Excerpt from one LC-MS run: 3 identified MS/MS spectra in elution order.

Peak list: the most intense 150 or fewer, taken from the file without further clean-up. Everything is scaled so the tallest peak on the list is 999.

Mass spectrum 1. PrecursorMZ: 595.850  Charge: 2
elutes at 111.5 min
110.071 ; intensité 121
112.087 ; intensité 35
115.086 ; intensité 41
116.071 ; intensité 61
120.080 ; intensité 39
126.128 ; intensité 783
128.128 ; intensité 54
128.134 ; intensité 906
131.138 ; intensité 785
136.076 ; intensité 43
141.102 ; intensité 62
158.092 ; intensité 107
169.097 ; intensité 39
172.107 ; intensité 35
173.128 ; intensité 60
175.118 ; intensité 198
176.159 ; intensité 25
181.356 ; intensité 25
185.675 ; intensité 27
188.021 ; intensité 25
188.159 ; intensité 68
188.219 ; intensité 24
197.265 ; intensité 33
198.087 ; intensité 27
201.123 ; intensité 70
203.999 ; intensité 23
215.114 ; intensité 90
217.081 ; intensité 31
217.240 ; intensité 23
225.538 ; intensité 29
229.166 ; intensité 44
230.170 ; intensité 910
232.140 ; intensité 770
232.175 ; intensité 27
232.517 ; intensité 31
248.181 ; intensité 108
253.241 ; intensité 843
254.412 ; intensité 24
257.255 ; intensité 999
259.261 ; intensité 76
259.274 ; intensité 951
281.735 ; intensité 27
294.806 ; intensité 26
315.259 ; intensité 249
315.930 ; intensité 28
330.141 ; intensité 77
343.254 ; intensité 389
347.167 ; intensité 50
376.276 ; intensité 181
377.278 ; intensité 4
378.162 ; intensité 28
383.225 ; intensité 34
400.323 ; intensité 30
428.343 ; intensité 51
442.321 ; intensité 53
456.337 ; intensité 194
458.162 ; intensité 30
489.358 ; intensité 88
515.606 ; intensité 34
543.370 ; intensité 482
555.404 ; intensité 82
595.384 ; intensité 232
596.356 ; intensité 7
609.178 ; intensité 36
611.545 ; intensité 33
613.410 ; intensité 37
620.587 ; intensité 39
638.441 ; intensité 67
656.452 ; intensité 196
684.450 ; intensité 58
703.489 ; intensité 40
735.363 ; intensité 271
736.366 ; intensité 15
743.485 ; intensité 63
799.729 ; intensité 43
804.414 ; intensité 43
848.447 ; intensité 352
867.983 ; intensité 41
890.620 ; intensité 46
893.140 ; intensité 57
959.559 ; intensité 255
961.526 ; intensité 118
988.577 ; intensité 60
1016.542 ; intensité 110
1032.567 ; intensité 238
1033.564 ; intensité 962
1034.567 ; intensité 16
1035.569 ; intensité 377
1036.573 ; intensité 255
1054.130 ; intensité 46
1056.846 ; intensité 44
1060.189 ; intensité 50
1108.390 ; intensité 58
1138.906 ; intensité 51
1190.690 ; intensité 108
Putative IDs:
1. (+229.16)-LISISTDGR	99%
Backbone bonds with an ion: 8 of 8
Peak assignments: immonium R-NH3 112.087; reporter 126.128; reporter 128.128; reporter 128.134; reporter 131.138; y1-NH3 158.092; y1 175.118; y2-NH3 215.114; tag ion 230.170; y2 232.140; a1 315.259; y3-NH3 330.141; b1 343.254; y3 347.167; a2 428.343; b2 456.337; b3 543.370; b4-H2O 638.441; b4 656.452; y7 735.363; y7 isotope 736.366; b5 743.485; y8 848.447; b7 959.559; precursor 1190.690

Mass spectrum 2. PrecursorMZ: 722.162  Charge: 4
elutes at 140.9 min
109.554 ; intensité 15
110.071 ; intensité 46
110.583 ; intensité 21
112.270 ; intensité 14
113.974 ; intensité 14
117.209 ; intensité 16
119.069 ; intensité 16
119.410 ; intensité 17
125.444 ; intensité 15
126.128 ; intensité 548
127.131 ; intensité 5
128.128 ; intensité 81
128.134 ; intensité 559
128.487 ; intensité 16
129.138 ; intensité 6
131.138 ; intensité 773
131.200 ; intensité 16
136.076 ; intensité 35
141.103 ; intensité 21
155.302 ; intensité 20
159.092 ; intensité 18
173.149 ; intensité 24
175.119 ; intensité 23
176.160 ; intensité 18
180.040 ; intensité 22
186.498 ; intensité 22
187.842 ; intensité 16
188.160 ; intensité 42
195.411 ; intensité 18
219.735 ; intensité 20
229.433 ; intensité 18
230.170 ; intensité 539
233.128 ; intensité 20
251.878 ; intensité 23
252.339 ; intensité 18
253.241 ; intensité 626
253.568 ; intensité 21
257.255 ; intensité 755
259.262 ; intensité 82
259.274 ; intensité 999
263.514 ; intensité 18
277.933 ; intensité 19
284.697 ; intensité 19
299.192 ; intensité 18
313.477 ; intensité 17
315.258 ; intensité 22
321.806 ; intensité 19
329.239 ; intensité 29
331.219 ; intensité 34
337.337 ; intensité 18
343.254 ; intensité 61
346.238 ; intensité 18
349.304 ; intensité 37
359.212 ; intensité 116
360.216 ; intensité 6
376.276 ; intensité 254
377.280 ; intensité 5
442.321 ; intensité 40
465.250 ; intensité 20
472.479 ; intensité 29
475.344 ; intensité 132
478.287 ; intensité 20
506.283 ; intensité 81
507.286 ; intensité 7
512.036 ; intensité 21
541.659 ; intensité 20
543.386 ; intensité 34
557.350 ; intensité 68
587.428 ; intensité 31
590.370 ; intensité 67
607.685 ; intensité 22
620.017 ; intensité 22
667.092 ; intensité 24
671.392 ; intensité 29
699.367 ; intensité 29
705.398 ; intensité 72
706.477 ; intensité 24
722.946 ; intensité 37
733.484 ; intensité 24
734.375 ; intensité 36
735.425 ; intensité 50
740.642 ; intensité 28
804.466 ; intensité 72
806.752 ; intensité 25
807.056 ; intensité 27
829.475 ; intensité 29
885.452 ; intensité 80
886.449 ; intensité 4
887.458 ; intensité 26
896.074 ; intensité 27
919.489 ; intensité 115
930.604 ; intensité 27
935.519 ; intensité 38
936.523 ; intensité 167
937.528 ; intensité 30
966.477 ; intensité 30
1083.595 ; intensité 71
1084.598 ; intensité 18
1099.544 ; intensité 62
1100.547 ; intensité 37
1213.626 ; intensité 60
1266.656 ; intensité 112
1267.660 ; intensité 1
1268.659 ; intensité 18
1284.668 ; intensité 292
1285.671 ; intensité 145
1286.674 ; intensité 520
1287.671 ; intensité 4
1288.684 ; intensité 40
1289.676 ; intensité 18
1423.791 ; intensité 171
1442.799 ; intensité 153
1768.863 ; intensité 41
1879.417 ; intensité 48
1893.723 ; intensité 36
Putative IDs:
1. (+229.16)-K(+229.16)LVMASGYDWK(+229.16)DVDDVK(+229.16)	90%
Backbone bonds with an ion: 8 of 16
Peak assignments: reporter 126.128; reporter 127.131; reporter 128.128; reporter 128.134; reporter 129.138; reporter 131.138; immonium Y 136.076; immonium W 159.092; tag ion 230.170; y1 376.276; y1 isotope 377.280; y2 475.344; b1 587.428; y3 590.370; y4 705.398; y5 804.466; y6 919.489; b9 1423.791

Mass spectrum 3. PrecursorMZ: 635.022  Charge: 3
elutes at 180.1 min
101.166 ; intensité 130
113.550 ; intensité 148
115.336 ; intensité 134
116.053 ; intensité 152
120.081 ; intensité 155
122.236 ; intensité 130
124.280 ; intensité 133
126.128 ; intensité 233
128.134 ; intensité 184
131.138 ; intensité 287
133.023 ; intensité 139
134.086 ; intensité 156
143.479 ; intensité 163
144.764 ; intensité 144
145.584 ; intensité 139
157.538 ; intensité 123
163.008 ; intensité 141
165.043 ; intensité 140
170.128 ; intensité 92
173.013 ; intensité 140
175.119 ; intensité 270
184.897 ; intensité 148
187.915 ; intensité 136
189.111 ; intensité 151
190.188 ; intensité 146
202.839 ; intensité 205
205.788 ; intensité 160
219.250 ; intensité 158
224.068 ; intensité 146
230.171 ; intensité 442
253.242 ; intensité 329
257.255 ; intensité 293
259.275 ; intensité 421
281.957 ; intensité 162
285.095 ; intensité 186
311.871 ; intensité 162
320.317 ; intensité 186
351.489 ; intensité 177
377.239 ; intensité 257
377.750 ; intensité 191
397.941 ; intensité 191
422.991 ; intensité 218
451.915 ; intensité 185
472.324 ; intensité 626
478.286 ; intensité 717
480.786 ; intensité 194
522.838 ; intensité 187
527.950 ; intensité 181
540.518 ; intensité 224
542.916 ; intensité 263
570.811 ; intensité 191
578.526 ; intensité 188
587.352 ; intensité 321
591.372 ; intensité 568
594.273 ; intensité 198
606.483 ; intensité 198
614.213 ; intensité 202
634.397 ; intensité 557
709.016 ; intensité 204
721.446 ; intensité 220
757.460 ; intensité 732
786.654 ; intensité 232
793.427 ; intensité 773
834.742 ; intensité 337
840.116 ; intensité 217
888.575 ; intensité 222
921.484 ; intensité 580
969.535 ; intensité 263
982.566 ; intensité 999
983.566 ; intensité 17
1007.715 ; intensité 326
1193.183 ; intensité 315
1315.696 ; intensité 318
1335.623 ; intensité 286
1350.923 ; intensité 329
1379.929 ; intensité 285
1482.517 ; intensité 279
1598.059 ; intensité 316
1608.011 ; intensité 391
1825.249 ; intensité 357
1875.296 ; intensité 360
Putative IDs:
1. (+229.16)-FTISDQPQGIDALLR	99%
Backbone bonds with an ion: 9 of 14
Peak assignments: immonium F 120.081; reporter 126.128; reporter 128.134; reporter 131.138; y1 175.119; tag ion 230.171; b1 377.239; y4 472.324; b2 478.286; y5 587.352; b3 591.372; y7 757.460; b5 793.427; b6 921.484; y9 982.566; y9 isotope 983.566

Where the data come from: Sample from Mytilus galloprovincialis. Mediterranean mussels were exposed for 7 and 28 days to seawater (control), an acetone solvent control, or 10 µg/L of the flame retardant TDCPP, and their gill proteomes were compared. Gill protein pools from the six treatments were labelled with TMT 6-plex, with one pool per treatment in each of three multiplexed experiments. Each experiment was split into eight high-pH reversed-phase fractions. Digestion enzyme: trypsin. The spectra were recorded on LTQ Orbitrap Elite.